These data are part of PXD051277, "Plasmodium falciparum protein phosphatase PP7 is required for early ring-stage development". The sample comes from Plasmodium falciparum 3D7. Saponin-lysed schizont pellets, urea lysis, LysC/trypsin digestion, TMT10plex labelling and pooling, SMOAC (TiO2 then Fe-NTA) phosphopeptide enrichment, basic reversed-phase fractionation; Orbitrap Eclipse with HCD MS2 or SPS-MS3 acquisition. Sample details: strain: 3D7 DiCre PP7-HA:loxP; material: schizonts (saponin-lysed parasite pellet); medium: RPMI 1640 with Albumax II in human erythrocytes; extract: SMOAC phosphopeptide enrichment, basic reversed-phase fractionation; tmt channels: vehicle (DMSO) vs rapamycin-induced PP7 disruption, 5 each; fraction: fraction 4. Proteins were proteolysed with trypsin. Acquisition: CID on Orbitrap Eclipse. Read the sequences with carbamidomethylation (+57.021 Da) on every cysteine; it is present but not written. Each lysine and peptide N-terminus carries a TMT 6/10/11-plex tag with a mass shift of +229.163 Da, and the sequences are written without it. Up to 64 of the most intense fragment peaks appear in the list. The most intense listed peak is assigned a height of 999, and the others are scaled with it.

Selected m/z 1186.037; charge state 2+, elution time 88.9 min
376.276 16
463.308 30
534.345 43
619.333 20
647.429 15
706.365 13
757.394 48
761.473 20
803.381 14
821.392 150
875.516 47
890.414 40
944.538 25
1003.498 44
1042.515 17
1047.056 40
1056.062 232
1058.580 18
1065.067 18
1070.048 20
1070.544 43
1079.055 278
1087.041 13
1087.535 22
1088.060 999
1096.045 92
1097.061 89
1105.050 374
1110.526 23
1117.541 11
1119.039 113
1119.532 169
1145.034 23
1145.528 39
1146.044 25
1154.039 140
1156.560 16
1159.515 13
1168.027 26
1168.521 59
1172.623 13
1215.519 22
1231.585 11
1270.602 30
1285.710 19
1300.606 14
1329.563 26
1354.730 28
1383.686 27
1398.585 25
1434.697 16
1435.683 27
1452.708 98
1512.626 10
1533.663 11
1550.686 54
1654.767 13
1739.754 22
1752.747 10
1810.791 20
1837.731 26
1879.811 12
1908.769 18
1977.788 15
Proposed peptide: EM(ox)LSDS(ph)LNNS(ph)NNIASK [99%]
Matched intensity: 30% | Backbone bonds with an ion: 13 of 15 | Source protein: Eukaryotic translation initiation factor 3 subunit C (PF3D7_1206200, Q8I5Y3) | Organism: Plasmodium falciparum | Order not shown by the fragments: E1-L3
Fragment ions:
| m/z | ion |
|---|---|
| 376.276 | y1 |
| 463.308 | y2 |
| 534.345 | y3 |
| 647.429 | y4 |
| 761.473 | y5 |
| 875.516 | y6 |
| 1042.515 | y7 |
| 1156.560 | y8 |
| 1270.602 | y9 |
| 1383.686 | y10 |
| 1550.686 | y11 |
| 1752.747 | y13 |
| 619.333 | b3 |
| 706.365 | b4 |
| 821.392 | b5 |
| 1215.519 | b8 |
| 1329.563 | b9 |
| 1837.731 | b13 |
| 1908.769 | b14 |
| 944.538 | y7-H3PO4 |
| 1058.580 | y8-H3PO4 |
| 1172.623 | y9-H3PO4 |
| 1285.710 | y10-H3PO4 |
| 1452.708 | y11-H3PO4 |
| 1533.663 | y11-NH3 |
| 1654.767 | y13-H3PO4 |
| 757.394 | b5-CH4SO |
| 803.381 | b5-H2O |
| 890.414 | b6-H3PO4 |
| 1003.498 | b7-H3PO4 |
| 1117.541 | b8-H3PO4 |
| 1231.585 | b9-H3PO4 |
| 1398.585 | b10-H3PO4 |
| 1512.626 | b11-H3PO4 |
| 1739.754 | b13-H3PO4 |
| 1810.791 | b14-H3PO4 |
| 1977.788 | b15-H2O |
| 1154.039 | precursor-CH4SO++ |